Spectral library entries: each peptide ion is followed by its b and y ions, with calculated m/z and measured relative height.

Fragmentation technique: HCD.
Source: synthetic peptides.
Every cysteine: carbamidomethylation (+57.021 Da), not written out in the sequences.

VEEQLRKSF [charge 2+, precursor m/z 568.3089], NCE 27
1036.542 23 <y(8)>
907.500 100 <y(7)>
883.500 29 <b(7)>
778.457 40 <y(6)>
755.405 15 <b(6)>
650.398 27 <y(5)>
599.304 4 <b(5)>
537.314 21 <y(4)>
518.775 89 <y(8)++>
486.219 9 <b(4)>
485.769 64 <b(8)++>
454.253 89 <y(7)++>
442.253 12 <b(7)++>
389.732 10 <y(6)++>
381.213 11 <y(3)>
358.161 14 <b(3)>
253.118 22 <y(2)>
229.118 67 <b(2)>
166.086 12 <y(1)>

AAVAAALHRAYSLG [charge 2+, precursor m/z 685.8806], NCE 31
1228.680 7 <y(12)>
1129.611 67 <y(11)>
1058.574 74 <y(10)>
987.537 90 <y(9)>
932.542 10 <b(10)>
916.500 73 <y(8)>
861.505 8 <b(9)>
803.416 90 <y(7)>
705.404 14 <b(8)>
666.357 42 <y(6)>
650.362 12 <y(13)++>
648.365 23 <b(13)++>
614.844 40 <y(12)++>
591.823 60 <b(12)++>
568.345 15 <b(7)>
565.309 43 <y(11)++>
548.307 44 <b(11)++>
529.791 35 <y(10)++>
494.272 13 <y(9)++>
466.775 41 <b(10)++>
455.261 38 <b(6)>
439.219 6 <y(4)>
431.256 12 <b(9)++>
402.212 7 <y(7)++>
384.224 46 <b(5)>
313.187 64 <b(4)>
276.155 11 <y(3)>
242.150 100 <b(3)>
189.123 13 <y(2)>
143.081 22 <b(2)>

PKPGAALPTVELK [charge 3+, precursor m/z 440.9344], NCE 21
799.492 2 <y(7)>
686.408 100 <y(6)>
635.388 33 <b(7)>
589.356 9 <y(5)>
548.324 6 <y(11)++>
531.303 2 <b(11)++>
522.303 22 <b(6)>
488.308 4 <y(4)>
451.266 2 <b(5)>
400.250 4 <y(7)++>
389.239 1 <y(3)>
366.724 1 <b(8)++>
343.708 87 <y(6)++>
318.197 36 <b(7)++>
261.655 5 <b(6)++>
260.197 6 <y(2)>
226.155 9 <b(2)>
147.113 1 <y(1)>

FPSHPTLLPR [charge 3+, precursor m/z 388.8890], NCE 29
920.531 4 <y(8)>
833.499 4 <y(7)>
696.440 100 <y(6)>
599.388 17 <y(5)>
509.296 15 <y(9)++>
498.340 15 <y(4)>
469.219 3 <b(4)>
460.769 7 <y(8)++>
417.253 16 <y(7)++>
385.256 9 <y(3)>
348.724 13 <y(6)++>
272.172 18 <y(2)>
175.119 7 <y(1)>

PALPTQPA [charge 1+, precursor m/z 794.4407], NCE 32
705.393 11 <b(7)>
626.351 12 <y(6)>
608.340 59 <b(6)>
513.267 100 <y(5)>
379.234 26 <b(4)>
315.166 14 <y(3)>
282.181 52 <b(3)>
187.108 38 <y(2)>
169.097 56 <b(2)>